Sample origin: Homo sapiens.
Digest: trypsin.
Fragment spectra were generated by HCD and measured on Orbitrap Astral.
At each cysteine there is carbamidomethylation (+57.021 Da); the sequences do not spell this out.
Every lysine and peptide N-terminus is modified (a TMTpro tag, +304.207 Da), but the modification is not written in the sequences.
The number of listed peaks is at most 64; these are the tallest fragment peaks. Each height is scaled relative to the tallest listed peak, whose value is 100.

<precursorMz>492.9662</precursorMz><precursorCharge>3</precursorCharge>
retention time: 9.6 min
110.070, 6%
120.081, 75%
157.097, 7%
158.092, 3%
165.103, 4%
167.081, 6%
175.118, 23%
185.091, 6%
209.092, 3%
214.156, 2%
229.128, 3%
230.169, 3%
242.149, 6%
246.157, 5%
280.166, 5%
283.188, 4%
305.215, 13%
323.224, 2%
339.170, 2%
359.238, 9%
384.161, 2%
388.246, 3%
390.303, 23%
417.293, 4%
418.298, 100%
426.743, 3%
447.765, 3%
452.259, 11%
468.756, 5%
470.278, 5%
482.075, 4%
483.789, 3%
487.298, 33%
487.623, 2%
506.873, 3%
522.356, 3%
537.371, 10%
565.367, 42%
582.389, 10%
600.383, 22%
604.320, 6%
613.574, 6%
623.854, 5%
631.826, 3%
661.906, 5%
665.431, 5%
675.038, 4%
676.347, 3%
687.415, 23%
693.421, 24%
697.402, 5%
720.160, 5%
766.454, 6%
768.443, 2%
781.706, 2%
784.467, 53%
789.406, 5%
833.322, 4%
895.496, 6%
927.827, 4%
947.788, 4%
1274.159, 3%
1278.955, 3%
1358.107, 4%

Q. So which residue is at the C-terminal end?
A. It is arginine (R).

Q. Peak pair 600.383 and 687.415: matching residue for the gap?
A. Gap of 87.032 observed, consistent with residue mass 87.032 for serine (S).

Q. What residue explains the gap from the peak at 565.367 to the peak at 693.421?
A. The gap is 128.054, which matches glutamine (Q), residue mass 128.059.

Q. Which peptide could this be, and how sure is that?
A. LFQPSIQLAR
Match confidence: very strong

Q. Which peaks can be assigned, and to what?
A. imm. F at 120.081, PS-CO internal at 157.097, y1-NH3 at 158.092, PS-H2O internal at 167.081, y1 at 175.118, PS internal at 185.091, IQ-CO internal at 214.156, y2-NH3 at 229.128, IQ internal at 242.149, y2 at 246.157, whole tag at 305.215, y3 at 359.238, a1 at 390.303, b1 at 418.298, y8-H2O(2+) at 447.765, y4-NH3 at 470.278, y4 at 487.298, a2 at 537.371, b2 at 565.367, y5 at 600.383, a3 at 665.431, y6 at 687.415, b3 at 693.421, y7-H2O at 766.454, y7 at 784.467, y8-NH3 at 895.496

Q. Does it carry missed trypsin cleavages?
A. No site was missed.